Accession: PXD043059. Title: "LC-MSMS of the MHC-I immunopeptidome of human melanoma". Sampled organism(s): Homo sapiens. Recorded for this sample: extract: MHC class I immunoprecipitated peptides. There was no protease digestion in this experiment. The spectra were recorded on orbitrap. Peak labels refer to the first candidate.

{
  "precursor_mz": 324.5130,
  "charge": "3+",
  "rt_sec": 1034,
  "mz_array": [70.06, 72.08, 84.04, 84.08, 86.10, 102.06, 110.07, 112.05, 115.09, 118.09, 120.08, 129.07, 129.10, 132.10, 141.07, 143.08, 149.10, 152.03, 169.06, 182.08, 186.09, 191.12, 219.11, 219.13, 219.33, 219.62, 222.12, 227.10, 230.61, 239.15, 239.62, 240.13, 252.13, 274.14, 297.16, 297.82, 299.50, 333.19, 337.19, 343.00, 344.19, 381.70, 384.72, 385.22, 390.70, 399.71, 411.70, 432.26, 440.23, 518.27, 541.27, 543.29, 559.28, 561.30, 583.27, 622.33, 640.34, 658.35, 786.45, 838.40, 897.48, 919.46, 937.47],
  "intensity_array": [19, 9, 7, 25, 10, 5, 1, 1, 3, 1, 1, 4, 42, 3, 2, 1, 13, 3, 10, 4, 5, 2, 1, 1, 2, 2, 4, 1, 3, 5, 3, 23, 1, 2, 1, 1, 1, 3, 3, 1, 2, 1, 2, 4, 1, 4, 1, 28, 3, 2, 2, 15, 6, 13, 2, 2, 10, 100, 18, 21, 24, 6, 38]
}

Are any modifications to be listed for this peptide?
No modification to report.

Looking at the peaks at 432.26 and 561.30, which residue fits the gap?
The distance between the peaks is 129.04, which fits the residue mass of glutamate (E), 129.04.

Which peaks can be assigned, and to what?
70.06 imm(P); 72.08 imm(V); 84.04 imm(E-18); 84.08 imm(K-17); 102.06 imm(E); 118.09 y1; 169.06 b2-17; 186.09 b2; 219.13 y2; 227.10 internal PE; 297.16 b3-17; 384.72 y7-18^2; 385.22 y7-17^2; 432.26 y4; 541.27 internal PEGRT; 543.29 y5-18; 561.30 y5; 640.34 y6-18; 658.35 y6; 786.45 y7; 897.48 y8-17

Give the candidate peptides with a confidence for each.
1. GQKPEGRTV	99%

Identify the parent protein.
E1A-binding protein p400 (EP400, Q96L91), residues 1470 to 1478.

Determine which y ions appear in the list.
y1, y2, y4, y5, y6 and y7.